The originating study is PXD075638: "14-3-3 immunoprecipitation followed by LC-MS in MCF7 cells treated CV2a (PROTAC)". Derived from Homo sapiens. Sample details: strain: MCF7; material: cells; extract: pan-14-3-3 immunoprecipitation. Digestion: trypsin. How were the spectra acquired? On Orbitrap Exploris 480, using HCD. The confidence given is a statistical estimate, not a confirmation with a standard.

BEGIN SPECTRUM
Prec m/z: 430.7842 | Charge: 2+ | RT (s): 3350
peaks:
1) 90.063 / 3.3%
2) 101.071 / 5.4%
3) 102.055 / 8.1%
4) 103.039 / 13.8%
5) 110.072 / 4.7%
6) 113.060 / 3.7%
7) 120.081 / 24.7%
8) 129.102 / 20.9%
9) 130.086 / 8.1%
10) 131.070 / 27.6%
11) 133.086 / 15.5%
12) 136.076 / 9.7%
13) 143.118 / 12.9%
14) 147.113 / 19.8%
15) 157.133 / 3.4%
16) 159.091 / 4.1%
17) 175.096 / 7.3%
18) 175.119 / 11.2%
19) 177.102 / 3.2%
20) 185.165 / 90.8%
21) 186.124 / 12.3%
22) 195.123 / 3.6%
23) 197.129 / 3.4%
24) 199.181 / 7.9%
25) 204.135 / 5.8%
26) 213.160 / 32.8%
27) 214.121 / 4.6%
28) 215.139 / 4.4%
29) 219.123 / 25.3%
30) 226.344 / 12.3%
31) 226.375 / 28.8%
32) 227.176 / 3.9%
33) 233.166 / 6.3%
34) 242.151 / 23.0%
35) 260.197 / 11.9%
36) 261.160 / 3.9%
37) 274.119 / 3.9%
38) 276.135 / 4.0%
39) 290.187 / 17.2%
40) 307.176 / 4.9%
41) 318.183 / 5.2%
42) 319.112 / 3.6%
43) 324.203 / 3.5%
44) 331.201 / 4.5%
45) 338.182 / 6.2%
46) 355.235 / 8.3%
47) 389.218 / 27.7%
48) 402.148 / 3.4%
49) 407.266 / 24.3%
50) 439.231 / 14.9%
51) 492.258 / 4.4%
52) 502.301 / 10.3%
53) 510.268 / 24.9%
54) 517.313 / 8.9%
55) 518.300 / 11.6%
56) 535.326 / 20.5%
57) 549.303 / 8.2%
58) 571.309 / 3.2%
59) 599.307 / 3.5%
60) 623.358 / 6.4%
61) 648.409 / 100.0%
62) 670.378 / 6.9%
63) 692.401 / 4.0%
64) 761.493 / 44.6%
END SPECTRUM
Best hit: VLIQFLK
Estimated confidence: confident
Modified residues: none | Elemental formula: C43H73N9O9 | Mass error: +0.8 ppm | Matched intensity: 59% | Cleavages seen: 6 of 6 | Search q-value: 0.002 | Source protein: Tyrosine-protein phosphatase non-receptor type 21 (PTPN21, Q16825) | Precursor neutral mass: 859.554 Da
Matched peaks: immonium Q = 101.071 | immonium F = 120.081 | y1-H2O = 129.102 | y1-NH3 = 130.086 | y1 = 147.113 | a2 = 185.165 | internal-LI-CO = 199.181 | b2 = 213.160 | internal-LI = 227.176 | internal-FL-CO = 233.166 | internal-IQ = 242.151 | y2 = 260.197 | internal-FL = 261.160 | internal-QF = 276.135 | internal-LIQ = 355.235 | internal-IQF = 389.218 | y3 = 407.266 | internal-LIQF = 502.301 | y4-H2O = 517.313 | y4-NH3 = 518.300 | y4 = 535.326 | y5 = 648.409 | y6 = 761.493